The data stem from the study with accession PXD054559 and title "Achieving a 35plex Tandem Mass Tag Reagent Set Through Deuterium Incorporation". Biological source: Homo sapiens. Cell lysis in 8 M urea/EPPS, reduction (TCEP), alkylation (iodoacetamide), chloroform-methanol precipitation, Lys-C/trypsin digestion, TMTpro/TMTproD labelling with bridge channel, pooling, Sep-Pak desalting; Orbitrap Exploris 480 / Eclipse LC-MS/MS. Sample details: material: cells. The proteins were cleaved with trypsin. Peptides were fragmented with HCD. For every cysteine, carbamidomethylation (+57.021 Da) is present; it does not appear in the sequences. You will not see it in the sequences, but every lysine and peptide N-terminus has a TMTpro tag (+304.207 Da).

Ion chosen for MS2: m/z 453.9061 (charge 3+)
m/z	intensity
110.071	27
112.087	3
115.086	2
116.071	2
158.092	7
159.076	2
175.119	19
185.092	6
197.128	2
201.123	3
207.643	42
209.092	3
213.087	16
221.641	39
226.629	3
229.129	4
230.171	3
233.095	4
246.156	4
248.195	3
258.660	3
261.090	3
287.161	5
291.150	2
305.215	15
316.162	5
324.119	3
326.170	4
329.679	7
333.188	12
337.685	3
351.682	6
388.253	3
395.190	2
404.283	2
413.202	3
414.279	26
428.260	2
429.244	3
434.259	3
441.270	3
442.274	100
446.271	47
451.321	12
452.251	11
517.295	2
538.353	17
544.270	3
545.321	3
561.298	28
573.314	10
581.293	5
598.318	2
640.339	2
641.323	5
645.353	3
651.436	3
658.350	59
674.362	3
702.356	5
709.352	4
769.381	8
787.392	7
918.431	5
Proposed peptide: HMEPDLSAR, 0.99
Formula: C51[13C]7H95N15[15N]2O18S
Monoisotopic mass: 1358.6937 Da
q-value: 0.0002
Protein match: Evolutionarily conserved signaling intermediate in Toll pathway, mitochondrial (ECSIT, Q9BQ95)
Position in protein: 233-241
Species: Homo sapiens
Observed mass: 1358.696 Da
Assigned peaks: {"110.071": "Imm-H", "112.087": "Imm-R-NH3", "158.092": "y1-NH3+", "159.076": "int. SA", "175.119": "y1+", "185.092": "int. PD-CO", "201.123": "int. LS", "213.087": "int. PD", "221.641": "b1++", "229.129": "y2-NH3+", "233.095": "int. ME-CO", "246.156": "y2+", "261.090": "int. ME", "287.161": "b2++", "305.215": "intact tag", "316.162": "y3-NH3+", "326.170": "int. PDL", "329.679": "y6++", "333.188": "y3+", "351.682": "b3++", "413.202": "int. PDLS", "414.279": "a1+", "428.260": "y4-H2O+", "429.244": "y4-NH3+", "442.274": "b1+", "446.271": "y4+", "544.270": "y5-NH3+", "545.321": "a2+", "561.298": "y5+", "573.314": "b2+", "640.339": "y6-H2O+", "641.323": "y6-NH3+", "658.350": "y6+", "674.362": "a3+", "702.356": "b3+", "769.381": "y7-H2O+", "787.392": "y7+", "918.431": "y8+"}